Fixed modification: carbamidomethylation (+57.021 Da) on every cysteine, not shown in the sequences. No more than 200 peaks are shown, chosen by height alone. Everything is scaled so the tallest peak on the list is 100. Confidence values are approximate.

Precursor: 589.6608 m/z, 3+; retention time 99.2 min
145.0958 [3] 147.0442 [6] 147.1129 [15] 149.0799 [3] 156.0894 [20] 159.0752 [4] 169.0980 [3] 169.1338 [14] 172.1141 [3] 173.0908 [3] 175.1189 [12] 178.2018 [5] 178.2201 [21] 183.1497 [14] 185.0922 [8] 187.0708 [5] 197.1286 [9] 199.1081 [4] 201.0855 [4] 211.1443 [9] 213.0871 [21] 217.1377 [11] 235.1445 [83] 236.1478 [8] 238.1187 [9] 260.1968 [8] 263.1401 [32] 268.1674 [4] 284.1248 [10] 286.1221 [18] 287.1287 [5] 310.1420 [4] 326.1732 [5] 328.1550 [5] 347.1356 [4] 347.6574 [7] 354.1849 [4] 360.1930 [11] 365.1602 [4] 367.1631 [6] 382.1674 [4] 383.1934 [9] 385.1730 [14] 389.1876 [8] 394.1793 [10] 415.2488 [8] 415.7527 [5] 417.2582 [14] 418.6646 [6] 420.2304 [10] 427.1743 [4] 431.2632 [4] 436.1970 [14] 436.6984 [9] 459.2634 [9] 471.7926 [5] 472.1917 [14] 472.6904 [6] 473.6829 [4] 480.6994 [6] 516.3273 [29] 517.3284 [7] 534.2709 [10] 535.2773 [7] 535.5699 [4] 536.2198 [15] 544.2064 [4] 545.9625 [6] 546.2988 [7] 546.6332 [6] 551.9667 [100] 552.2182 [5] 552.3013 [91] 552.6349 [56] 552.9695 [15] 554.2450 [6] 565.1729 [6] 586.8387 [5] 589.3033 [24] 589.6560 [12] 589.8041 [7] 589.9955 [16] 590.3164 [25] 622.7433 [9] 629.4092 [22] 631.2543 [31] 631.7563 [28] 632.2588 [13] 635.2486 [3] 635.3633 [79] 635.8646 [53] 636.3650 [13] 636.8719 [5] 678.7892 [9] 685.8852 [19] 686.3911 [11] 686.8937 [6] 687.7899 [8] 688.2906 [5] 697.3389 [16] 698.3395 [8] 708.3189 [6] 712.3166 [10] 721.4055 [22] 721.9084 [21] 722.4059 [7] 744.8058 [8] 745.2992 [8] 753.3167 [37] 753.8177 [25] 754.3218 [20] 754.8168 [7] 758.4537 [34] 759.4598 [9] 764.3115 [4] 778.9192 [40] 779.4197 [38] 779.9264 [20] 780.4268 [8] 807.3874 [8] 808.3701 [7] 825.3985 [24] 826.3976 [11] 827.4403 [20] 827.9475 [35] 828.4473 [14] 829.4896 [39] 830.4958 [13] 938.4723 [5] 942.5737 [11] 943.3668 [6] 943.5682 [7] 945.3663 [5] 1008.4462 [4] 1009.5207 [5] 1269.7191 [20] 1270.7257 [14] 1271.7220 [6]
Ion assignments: 175.1189 y1 +R, 417.2582 y3 +NK, 516.3273 y4 +V, 629.4092 y5 +L, 758.4537 y6 +E, 829.4896 y7 +A, 415.2488 y7++, 942.5737 y8 +L, 471.7926 y8++, 586.8387 y10++ +TE, 1269.7191 y11 +P, 635.3633 y11++, 685.8852 y12++ +T, 721.4055 y13++ +A, 778.9192 y14++ +D, 827.4403 y15++ +P, 551.9667 y15+++, 211.1443 b2 +LP, 326.1732 b3 +D, 825.3985 b8, 1009.5207 b10 +LA, 807.3874 b8-H2O, 183.1497 a2, 284.1248 int. PDA, 385.1730 int. PDAT, 415.7527 y7++ isotope, 517.3284 y4 isotope, 552.3013 y15+++ isotope, 552.6349 y15+++ 2nd isotope, 552.9695 y15+++ 3rd isotope, 635.8646 y11++ isotope, 636.3650 y11++ 2nd isotope, 636.8719 y11++ 3rd isotope, 686.3911 y12++ isotope, 686.8937 y12++ 2nd isotope, 721.9084 y13++ isotope, 722.4059 y13++ 2nd isotope, 759.4598 y6 isotope, 779.4197 y14++ isotope, 779.9264 y14++ 2nd isotope, 780.4268 y14++ 3rd isotope, 826.3976 b8 isotope, 827.9475 y15++ isotope, 828.4473 y15++ 2nd isotope, 830.4958 y7 isotope, 1270.7257 y11 isotope, 1271.7220 y11 2nd isotope
Candidate sequences:
#1 LPDATPTELAELVNKR (very strong, 99%)
Modifications: none
Formula: C77H131N21O26
Monoisotopic mass: 1765.9574 Da
Share of listed intensity explained: 52%
Cleavages seen: 13 of 15
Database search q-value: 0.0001
Protein: Vitamin D-binding protein (GC, F6WR51)
Taxon: Macaca mulatta
Neutral mass: 1765.961 Da
Stretches of unproven order: T7-E8, N14-K15

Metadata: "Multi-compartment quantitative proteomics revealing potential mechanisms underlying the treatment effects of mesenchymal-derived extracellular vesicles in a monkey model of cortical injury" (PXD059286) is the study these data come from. Sampled organism(s): Macaca mulatta. Experimental condition: material: depleted plasma; health: cortical injury of primary motor cortex; time: 14 days after injury (before second infusion). Enzymatic digestion was performed using trypsin. Instrument: Orbitrap Fusion Lumos (fragmentation by HCD).